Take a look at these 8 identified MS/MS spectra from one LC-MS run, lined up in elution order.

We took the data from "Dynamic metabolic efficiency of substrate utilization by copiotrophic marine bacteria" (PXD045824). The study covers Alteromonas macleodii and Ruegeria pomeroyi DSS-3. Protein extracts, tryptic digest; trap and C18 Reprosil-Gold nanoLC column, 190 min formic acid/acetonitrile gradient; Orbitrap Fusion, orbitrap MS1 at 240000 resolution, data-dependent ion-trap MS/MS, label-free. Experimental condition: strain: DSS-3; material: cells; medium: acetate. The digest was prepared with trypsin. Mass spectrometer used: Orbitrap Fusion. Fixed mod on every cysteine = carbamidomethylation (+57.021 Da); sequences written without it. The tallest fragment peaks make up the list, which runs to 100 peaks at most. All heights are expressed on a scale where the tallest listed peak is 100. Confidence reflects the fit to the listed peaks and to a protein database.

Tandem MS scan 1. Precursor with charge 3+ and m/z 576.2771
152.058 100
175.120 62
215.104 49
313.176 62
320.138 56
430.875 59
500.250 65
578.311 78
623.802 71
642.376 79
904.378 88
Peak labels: {"y1 +R": 175.120, "y4 +M(+15.99)QK": 578.311, "y11++": 623.802, "b2 +VD": 215.104, "b9-H2O": 904.378}
Ranking:
* VDEHAEGPSVQM(+15.99)QKR: probable, 90%
Mass error: -0.6 ppm; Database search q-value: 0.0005; Protein match: Small ribosomal subunit protein bS6 (rpsF, Q5LR50)

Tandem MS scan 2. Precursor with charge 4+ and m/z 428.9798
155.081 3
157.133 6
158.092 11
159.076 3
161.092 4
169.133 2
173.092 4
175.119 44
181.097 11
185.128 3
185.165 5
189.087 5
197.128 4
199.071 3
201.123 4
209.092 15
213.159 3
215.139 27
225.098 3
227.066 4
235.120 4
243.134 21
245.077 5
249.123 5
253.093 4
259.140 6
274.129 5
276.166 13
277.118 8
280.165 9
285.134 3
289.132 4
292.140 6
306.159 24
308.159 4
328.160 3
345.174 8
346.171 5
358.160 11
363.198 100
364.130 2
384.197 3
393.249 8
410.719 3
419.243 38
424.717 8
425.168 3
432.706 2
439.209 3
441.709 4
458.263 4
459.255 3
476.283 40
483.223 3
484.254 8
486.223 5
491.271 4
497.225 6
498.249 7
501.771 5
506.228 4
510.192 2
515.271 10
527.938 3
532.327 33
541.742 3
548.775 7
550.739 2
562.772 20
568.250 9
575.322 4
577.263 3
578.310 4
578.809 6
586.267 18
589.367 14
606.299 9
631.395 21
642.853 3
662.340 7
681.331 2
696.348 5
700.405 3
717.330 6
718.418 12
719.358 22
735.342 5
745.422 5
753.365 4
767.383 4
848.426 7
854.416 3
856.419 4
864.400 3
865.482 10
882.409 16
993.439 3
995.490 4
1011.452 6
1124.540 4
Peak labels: {"y1 +R": 175.119, "y2 +T": 276.166, "y3 +S": 363.198, "y4 +L": 476.283, "y5 +I": 589.367, "y7 +FE": 865.482, "y8++ +H": 501.771, "y10++ +GP": 578.809, "y11++ +K": 642.853, "b2 +IE": 243.134, "b3 +D": 358.160, "b8": 848.426, "b8++": 424.717, "b9 +F": 995.490, "b9++": 498.249, "b10 +E": 1124.540, "b10++": 562.772, "y1-NH3": 158.092, "y2-NH3": 259.140, "y3-NH3": 346.171, "y4-NH3": 459.255, "y6-H2O": 700.405, "a2": 215.139, "GP internal": 155.081, "ST-CO internal": 161.092, "ST internal": 189.087, "LS internal": 201.123, "ED-H2O internal": 227.066, "PH internal": 235.120, "ED internal": 245.077, "FE-CO internal": 249.123, "FE internal": 277.118, "HF internal": 285.134, "GPH internal": 292.140, "GPHF internal": 439.209}
Ranking:
* IEDAKGPHFEILSTR: secure, 99%
Mass error: +0.4 ppm; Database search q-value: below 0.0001; Protein match: 3-oxoacyl-[acyl-carrier-protein] synthase III (fabH-1, Q5LUY4)

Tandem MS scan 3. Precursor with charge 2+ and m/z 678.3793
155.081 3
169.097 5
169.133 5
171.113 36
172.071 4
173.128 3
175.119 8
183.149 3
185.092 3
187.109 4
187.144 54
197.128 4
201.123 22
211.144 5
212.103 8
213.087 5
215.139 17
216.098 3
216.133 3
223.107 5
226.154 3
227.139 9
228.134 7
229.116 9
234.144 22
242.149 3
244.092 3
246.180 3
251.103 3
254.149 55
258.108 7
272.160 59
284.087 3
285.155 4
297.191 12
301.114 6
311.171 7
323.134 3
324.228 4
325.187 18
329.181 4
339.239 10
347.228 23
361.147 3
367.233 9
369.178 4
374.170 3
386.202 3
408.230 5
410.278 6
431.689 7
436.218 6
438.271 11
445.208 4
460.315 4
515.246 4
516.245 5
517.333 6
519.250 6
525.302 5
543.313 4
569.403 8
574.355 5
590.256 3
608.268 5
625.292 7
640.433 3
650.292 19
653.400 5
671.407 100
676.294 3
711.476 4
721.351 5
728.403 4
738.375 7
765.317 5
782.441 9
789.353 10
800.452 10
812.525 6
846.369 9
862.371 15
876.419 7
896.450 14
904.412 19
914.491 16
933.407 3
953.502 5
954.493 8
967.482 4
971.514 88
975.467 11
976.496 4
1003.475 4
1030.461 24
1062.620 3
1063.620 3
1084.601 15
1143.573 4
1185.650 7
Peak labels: {"y2 +SK": 234.144, "y3 +L": 347.228, "y4 +I": 460.315, "y5 +G": 517.333, "y6 +G": 574.355, "y7 +P": 671.407, "y8 +E": 800.452, "y9 +N": 914.491, "y10 +G": 971.514, "y11 +I": 1084.601, "y12 +T": 1185.650, "b2 +GI": 171.113, "b3 +T": 272.160, "b10": 896.450, "y2-H2O": 216.133, "y7-H2O": 653.400, "y8-H2O": 782.441, "y10-H2O": 953.502, "y10-NH3": 954.493, "b3-H2O": 254.149, "b4-H2O": 367.233, "PG internal": 155.081, "GN internal": 172.071, "LS-CO internal": 173.128, "IT-CO internal": 187.144, "IT-H2O internal": 197.128, "LS internal": 201.123, "PGG internal": 212.103, "IT internal": 215.139, "NE-CO internal": 216.098, "GGI internal": 228.134, "NE internal": 244.092, "IGN internal": 285.155, "GNE internal": 301.114, "PGGI internal": 325.187, "TIGN internal": 386.202, "PGGIL internal": 438.271, "PGGILS internal": 525.302}
Ranking:
* GITIGNEPGGILSK: secure, 99%
Mass error: -1.2 ppm; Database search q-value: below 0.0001; Protein match: Amidohydrolase domain protein (SPO0955, Q5LUU7)
Looks chimeric with: AGYSYTAAPLIVK (2+, m/z 677.37): y2 246.180, y5 569.403, y7 711.476, y8 812.525, y10 1062.620

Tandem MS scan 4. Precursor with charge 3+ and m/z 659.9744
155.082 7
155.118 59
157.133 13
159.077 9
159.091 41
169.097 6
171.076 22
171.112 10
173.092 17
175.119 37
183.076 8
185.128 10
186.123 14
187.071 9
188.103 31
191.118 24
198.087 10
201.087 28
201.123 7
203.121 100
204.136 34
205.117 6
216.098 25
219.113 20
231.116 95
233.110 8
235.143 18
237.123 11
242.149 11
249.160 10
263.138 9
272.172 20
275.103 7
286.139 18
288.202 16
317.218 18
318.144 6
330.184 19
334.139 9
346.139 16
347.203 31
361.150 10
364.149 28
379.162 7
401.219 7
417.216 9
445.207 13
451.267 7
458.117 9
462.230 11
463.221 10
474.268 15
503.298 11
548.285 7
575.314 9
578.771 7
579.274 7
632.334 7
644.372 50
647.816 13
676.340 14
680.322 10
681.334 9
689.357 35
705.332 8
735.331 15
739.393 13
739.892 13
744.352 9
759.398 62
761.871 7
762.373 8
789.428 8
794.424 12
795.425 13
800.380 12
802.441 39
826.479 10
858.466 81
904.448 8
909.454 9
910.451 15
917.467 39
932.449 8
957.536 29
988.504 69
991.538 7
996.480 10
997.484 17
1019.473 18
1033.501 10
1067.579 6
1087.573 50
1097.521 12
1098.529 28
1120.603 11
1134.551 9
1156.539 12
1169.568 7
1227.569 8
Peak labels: {"y2 +GK": 204.136, "y3 +L": 317.218, "y4 +W": 503.298, "y5 +E": 632.334, "y8 +GDQ": 932.449, "y9 +S": 1019.473, "y10 +H": 1156.539, "y10++": 578.771, "y11 +A": 1227.569, "y14++ +LQM": 800.380, "b2 +NT": 216.098, "b3 +Y": 379.162, "y2-H2O": 186.123, "y13-NH3++": 735.331, "b2-H2O": 198.087, "b3-H2O": 361.150, "a2": 188.103, "immonium W": 159.091, "y10++ iso1": 579.274}
Ranking:
* NTYLQMAHSGDQEWLGK: probable, 90%
Mass error: -1.9 ppm; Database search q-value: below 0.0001; Protein match: Membrane protein, putative (SPO2963, Q5LP85)

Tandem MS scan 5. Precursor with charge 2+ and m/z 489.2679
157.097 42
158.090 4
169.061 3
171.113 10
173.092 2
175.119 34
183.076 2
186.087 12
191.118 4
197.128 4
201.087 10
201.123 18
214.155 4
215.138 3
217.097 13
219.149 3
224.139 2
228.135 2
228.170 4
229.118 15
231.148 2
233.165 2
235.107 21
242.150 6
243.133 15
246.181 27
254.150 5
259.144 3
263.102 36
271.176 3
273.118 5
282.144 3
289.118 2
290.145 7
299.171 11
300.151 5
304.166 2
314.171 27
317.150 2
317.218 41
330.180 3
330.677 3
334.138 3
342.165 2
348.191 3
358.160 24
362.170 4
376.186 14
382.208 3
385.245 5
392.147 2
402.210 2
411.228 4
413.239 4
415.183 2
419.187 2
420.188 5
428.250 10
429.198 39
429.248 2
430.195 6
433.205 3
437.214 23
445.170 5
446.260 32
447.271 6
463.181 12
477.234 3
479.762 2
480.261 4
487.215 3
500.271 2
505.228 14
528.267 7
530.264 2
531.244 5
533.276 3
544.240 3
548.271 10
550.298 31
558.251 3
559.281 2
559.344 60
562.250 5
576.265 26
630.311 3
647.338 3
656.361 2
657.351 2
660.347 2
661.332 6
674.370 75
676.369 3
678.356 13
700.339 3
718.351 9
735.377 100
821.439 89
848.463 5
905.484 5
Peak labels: {"y2 +VK": 246.181, "y3 +A": 317.218, "y4 +E": 446.260, "y5 +I": 559.344, "y6 +D": 674.370, "y7 +F": 821.439, "y7++": 411.228, "b2 +GV": 157.097, "b3 +F": 304.166, "y2-H2O": 228.170, "y4-H2O": 428.250, "y6-H2O": 656.361, "precursor-H2O++": 480.261, "IEA internal": 314.171, "DIE internal": 358.160, "VFD internal": 362.170, "FDI internal": 376.186, "IEAV internal": 413.239, "DIEA internal": 429.198, "FDIE internal": 505.228}
Ranking:
* GVFDIEAVK: secure, 98%
Mass error: -1.7 ppm; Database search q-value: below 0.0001; Protein match: Tellurite resistance protein (SPO2986, Q5LP64)
Looks chimeric with: AGIGQLFDR (2+, m/z 488.76): y1 175.119, b3 242.150, y2 290.145, b4 299.171, y3 437.214, y4 550.298, y5 678.356, y6 735.377, y7 848.463, y8 905.484

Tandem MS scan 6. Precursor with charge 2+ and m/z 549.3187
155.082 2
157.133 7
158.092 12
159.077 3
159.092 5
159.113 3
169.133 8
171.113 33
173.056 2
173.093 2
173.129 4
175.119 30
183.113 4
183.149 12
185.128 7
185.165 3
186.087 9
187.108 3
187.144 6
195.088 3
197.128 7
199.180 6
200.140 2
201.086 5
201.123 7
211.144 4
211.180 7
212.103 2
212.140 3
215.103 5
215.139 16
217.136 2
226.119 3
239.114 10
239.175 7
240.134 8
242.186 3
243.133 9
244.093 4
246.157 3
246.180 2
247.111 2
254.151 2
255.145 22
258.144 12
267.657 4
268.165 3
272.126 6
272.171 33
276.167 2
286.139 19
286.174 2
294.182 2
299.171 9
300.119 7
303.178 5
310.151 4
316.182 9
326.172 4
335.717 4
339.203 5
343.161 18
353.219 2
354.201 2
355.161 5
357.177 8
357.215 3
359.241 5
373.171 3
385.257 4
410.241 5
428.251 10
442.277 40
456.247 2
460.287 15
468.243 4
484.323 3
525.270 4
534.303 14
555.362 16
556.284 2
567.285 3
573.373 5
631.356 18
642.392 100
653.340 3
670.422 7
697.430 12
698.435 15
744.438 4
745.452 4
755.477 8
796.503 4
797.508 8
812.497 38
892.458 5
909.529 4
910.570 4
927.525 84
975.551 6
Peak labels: {"y1 +R": 175.119, "y2 +P": 272.171, "y3 +I": 385.257, "y4 +G": 442.277, "y5 +I": 555.362, "y6 +S": 642.392, "y7 +I": 755.477, "y8 +G": 812.497, "y9 +D": 927.525, "b2 +AV": 171.113, "b3 +D": 286.139, "b4 +G": 343.161, "b5 +I": 456.247, "y1-NH3": 158.092, "y2-NH3": 255.145, "b6-H2O": 525.270, "a3": 258.144, "a5": 428.251, "DG internal": 173.056, "IS-CO internal": 173.129, "IS-H2O internal": 183.113, "IP-CO internal": 183.149, "VD-CO internal": 187.108, "IS internal": 201.123, "IP internal": 211.144, "VD internal": 215.103, "GIP internal": 268.165, "VDG internal": 272.126, "DGIS internal": 373.171}
Ranking:
* AVDGISIGIPR: secure, 99%
Mass error: -1.1 ppm; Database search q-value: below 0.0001; Protein match: Oligopeptide ABC transporter, ATP-binding protein (SPO0702, Q5LVJ9)
Looks chimeric with: NAIVPQLLAR (2+, m/z 547.84): b2 186.087, y2 246.157, b3 299.171, y3 359.241, y6 697.430, y7 796.503

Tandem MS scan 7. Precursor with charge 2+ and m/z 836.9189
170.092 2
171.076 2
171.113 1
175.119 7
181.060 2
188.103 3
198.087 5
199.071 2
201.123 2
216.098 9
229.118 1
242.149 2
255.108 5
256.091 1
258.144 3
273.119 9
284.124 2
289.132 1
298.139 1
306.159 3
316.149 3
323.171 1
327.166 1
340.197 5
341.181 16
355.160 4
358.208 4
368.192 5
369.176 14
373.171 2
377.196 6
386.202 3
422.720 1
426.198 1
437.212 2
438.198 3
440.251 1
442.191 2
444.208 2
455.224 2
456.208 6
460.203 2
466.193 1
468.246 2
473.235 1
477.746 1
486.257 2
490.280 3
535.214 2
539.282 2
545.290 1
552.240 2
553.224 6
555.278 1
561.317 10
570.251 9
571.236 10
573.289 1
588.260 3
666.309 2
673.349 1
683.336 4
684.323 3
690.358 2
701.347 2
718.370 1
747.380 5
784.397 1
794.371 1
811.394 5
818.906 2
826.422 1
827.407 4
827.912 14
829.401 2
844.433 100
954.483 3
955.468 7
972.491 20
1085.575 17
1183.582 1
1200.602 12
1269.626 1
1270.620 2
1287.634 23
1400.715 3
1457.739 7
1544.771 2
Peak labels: {"y1 +R": 175.119, "y2 +M": 306.159, "y3 +A": 377.196, "y4 +L": 490.280, "y5 +A": 561.317, "y6 +E": 690.358, "y7 +G": 747.380, "y8 +P": 844.433, "y8++": 422.720, "y9 +Q": 972.491, "y10 +L": 1085.575, "y11 +D": 1200.602, "y12 +S": 1287.634, "y13 +L": 1400.715, "y14 +G": 1457.739, "y15 +S": 1544.771, "b2 +QS": 216.098, "b3 +G": 273.119, "b4 +L": 386.202, "b5 +S": 473.235, "b6 +D": 588.260, "b7 +L": 701.347, "b8 +Q": 829.401, "y2-NH3": 289.132, "y8-H2O": 826.422, "y8-NH3": 827.407, "y9-H2O": 954.483, "y9-NH3": 955.468, "y9-H2O++": 477.746, "y12-H2O": 1269.626, "b2-H2O": 198.087, "b2-NH3": 199.071, "b3-H2O": 255.108, "b3-NH3": 256.091, "b4-H2O": 368.192, "b4-NH3": 369.176, "b5-H2O": 455.224, "b5-NH3": 456.208, "b6-H2O": 570.251, "b6-NH3": 571.236, "b7-H2O": 683.336, "b7-NH3": 684.323, "b8-H2O": 811.394, "a2": 188.103, "a4": 358.208, "a7": 673.349, "precursor-H2O++": 827.912, "GL internal": 171.113, "LS internal": 201.123, "DL internal": 229.118, "LQ internal": 242.149, "SGL internal": 258.144, "PGE internal": 284.124, "LSD-H2O internal": 298.139, "LSD internal": 316.149, "PGEA internal": 355.160, "GLSD internal": 373.171, "SDLQ internal": 444.208, "PGEAL internal": 468.246, "PGEALA internal": 539.282, "y12-H2O iso1": 1270.620}
Ranking:
* QSGLSDLQPGEALAMR: secure, 99%
Mass error: -1.1 ppm; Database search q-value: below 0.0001; Protein match: Cold shock DNA-binding domain protein (SPO2140, Q5LRI8)

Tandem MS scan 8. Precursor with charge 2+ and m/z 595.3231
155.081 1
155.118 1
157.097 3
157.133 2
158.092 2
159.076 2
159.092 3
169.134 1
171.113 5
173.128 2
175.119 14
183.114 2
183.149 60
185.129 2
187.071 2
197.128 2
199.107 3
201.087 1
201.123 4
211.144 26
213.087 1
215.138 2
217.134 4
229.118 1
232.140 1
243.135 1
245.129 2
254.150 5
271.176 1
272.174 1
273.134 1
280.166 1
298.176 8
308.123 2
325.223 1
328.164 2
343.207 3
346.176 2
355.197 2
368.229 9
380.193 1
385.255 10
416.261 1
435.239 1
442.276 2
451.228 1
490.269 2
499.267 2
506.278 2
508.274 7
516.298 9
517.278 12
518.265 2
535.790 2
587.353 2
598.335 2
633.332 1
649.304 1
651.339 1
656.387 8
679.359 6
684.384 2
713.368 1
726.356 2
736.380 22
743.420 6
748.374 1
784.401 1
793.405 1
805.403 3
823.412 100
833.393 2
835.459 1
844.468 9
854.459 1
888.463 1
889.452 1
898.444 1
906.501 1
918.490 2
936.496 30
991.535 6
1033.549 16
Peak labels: {"y1 +R": 175.119, "y3 +PI": 385.255, "y4 +M": 516.298, "y5 +Y": 679.359, "y6 +G": 736.380, "y7 +S": 823.412, "y8 +L": 936.496, "y9 +P": 1033.549, "y9++": 517.278, "b2 +GV": 157.097, "b3 +P": 254.150, "y1-NH3": 158.092, "y2-NH3": 271.176, "y3-NH3": 368.229, "y4-NH3": 499.267, "y8-H2O": 918.490, "y9-H2O++": 508.274, "VP-CO internal": 169.134, "LS-CO internal": 173.128, "LS-H2O internal": 183.114, "PL-CO internal": 183.149, "VP internal": 197.128, "LS internal": 201.123, "PL internal": 211.144, "PLS-H2O internal": 280.166, "PLS internal": 298.176, "SGY internal": 308.123, "PLSG internal": 355.197, "PLSGYM internal": 649.304}
Ranking:
* GVPLSGYMPIR: secure, 99%
Mass error: -0.7 ppm; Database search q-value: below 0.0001; Protein match: 5-formyltetrahydrofolate cyclo-ligase (SPO2954, Q5LP94)